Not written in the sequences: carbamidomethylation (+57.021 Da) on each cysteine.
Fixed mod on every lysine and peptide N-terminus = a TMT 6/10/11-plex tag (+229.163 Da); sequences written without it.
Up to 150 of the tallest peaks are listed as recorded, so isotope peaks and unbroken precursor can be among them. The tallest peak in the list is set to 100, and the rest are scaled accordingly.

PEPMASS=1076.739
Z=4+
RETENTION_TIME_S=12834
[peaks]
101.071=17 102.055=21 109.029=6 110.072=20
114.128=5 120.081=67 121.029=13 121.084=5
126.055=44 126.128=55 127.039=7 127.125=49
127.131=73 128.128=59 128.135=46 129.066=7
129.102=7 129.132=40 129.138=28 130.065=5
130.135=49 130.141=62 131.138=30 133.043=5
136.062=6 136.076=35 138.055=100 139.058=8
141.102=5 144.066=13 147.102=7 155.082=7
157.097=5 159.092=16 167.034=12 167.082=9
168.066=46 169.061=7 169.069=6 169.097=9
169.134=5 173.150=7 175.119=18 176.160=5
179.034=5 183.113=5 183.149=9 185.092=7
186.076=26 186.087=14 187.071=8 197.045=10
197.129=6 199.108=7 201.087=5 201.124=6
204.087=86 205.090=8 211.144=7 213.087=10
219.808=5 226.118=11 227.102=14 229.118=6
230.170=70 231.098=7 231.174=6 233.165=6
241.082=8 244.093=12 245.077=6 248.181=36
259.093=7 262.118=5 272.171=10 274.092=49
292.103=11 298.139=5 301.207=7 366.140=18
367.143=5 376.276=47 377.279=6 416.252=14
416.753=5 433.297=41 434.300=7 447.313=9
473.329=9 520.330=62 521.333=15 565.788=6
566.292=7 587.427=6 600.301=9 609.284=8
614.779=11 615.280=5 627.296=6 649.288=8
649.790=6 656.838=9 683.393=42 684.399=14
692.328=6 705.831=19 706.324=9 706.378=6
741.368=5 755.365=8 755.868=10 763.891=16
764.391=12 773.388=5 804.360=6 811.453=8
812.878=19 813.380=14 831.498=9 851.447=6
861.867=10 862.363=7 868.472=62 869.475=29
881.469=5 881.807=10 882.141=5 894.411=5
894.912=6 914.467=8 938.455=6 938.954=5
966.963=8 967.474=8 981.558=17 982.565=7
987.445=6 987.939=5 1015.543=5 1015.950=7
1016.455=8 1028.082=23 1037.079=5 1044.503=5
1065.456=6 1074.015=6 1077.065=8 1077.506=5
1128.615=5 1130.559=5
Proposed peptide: KEDS[+79.9663]DDS[+79.9663]LVDYGEGVNGQFNEDGSFIGQYSGK
Probability correct: 99%
Modified residues: phosphorylation on S4 and phosphorylation on S7 | Monoisotopic mass: 4302.9128 Da | Intensity explained: 55% | Cleavages seen: 13 of 31 | Taxon: Mus musculus | Neutral mass: 4302.927 Da | Stretches of unproven order: E2-D3, S4-D6, S7-V9, Y11-S24
What each peak is: 376.276 y1; 433.297 y2; 520.330 y3; 683.393 y4; 811.453 y5; 868.472 y6; 981.558 y7; 1128.615 y8; 587.427 b1; 831.498 b3; 416.252 b3++; 614.779 b6++; 804.360 b9++; 861.867 b10++; 851.447 y6-NH3; 1015.543 b5-H3PO4; 565.788 b6-H3PO4++; 649.288 b7-H3PO4++; 705.831 b8-H3PO4++; 755.365 b9-H3PO4++; 812.878 b10-H3PO4++; 894.411 b11-H3PO4++; 987.445 b13-H3PO4++; 1015.950 b14-H3PO4++; 244.093 int(GEG); 101.071 immonium Q; 102.055 immonium E; 120.081 immonium F; 136.076 immonium Y; 230.170 whole tag; 126.128 reporter; 127.125 reporter; 127.131 reporter; 128.128 reporter; 128.135 reporter; 129.132 reporter; 129.138 reporter; 130.135 reporter; 130.141 reporter; 131.138 reporter; 121.084 immonium F iso1; 231.174 whole tag iso1; 377.279 y1 iso1; 416.753 b3++ iso1; 434.300 y2 iso1; 521.333 y3 iso1; 566.292 b6-H3PO4++ iso1; 615.280 b6++ iso1; 649.790 b7-H3PO4++ iso1; 684.399 y4 iso1; 755.868 b9-H3PO4++ iso1; 813.380 b10-H3PO4++ iso1; 862.363 b10++ iso1; 869.475 y6 iso1; 894.912 b11-H3PO4++ iso1; 982.565 y7 iso1; 987.939 b13-H3PO4++ iso1; 1016.455 b14-H3PO4++ iso1

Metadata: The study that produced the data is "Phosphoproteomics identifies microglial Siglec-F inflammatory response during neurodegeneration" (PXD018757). Sample origin: Mus musculus. Protease used: trypsin. Fragmentation used: HCD.